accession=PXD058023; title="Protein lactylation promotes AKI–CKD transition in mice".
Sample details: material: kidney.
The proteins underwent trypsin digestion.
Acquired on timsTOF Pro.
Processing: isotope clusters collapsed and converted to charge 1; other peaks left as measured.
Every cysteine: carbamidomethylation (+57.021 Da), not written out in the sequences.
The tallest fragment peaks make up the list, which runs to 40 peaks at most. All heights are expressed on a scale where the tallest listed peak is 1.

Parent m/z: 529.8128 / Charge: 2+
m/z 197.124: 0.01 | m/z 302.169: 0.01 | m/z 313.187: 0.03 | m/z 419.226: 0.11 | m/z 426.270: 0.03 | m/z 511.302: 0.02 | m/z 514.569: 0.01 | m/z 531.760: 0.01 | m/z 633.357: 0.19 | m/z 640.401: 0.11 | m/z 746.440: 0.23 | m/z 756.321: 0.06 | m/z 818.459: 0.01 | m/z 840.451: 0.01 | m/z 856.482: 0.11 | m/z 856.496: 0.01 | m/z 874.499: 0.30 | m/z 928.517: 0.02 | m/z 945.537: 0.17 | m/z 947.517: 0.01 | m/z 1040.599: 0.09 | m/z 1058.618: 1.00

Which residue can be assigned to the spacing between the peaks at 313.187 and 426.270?
The interval measures 113.083 and matches leucine or isoleucine (L/I), residue mass 113.084.

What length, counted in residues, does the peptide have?
The peptide is 9 residues long.

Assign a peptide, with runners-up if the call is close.
1. LAQLK[hydroxyisobutyryl]SQGK - highly likely, 90%

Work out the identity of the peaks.
302.169 → K[hydroxyisobutyryl]S internal
313.187 → b3
419.226 → y4
426.270 → b4
633.357 → y5
640.401 → b5
746.440 → y6
856.482 → y7-H2O
874.499 → y7
928.517 → y8-NH3
945.537 → y8
1058.618 → parent

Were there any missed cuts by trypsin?
It has none.